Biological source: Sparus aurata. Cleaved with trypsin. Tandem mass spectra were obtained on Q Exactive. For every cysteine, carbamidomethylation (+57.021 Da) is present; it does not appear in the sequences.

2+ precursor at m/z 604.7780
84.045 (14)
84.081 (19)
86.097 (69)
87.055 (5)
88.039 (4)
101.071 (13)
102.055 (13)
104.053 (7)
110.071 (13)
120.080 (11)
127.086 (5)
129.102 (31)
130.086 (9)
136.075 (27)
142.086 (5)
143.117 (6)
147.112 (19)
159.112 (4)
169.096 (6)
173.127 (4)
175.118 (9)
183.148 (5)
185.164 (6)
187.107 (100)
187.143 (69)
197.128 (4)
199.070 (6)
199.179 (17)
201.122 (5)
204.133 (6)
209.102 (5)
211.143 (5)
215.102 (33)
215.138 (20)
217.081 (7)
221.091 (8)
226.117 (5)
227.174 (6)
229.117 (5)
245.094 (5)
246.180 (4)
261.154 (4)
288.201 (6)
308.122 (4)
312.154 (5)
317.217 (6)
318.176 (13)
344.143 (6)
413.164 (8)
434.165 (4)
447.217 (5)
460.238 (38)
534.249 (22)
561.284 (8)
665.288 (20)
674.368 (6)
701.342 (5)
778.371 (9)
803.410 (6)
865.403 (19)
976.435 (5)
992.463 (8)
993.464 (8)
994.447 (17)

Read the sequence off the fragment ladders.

The precursor sits at m/z 604.7780 with charge 2+, so the neutral mass is 1207.541 Da.

The y ions, taken from the C-terminus, build up from water plus a proton (19.018):
y1 147.112: +128.094 = K
y2 261.154: +114.042 = N
y3 318.176: +57.022 = G
y4 447.217: +129.041 = E
y5 534.249: +87.032 = S
y6 665.288: +131.039 = M
y7 778.371: +113.083 = L/I
y8 865.403: +87.032 = S
y9 994.447: +129.044 = E
Taking the last y ion from MH+ leaves 214.10 = a gap (could be D + V, in either order)

The b series goes from the N-terminus, and its starting value is a proton (1.007):
b2 215.102: +214.095 = a gap (could be D + V, in either order)
b3 344.143: +129.041 = E

From these steps alone: <gap 214.095>ESLMSEGNK. Mass does not tell L from I, so L stands for either.

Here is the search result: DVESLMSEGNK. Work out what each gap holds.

214.095: DV, 214.095 by calculation
Total: 1207.539 Da calculated, 1207.541 Da from the precursor.

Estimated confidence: 99%
Peak labels: 147.112 y1, 261.154 y2, 318.176 y3, 447.217 y4, 534.249 y5, 665.288 y6, 778.371 y7, 865.403 y8, 994.447 y9, 215.102 b2, 344.143 b3, 129.102 y1-H2O, 130.086 y1-NH3, 976.435 y9-H2O, 413.164 b4-H2O, 88.039 a1, 187.107 a2, 173.127 internal SL-CO, 199.070 internal ES-H2O, 201.122 internal SL, 217.081 internal ES, 229.117 internal VE, 84.045 Imm-E-H2O, 84.081 Imm-K-NH3, 86.097 Imm-L/I, 87.055 Imm-N, 102.055 Imm-E, 104.053 Imm-M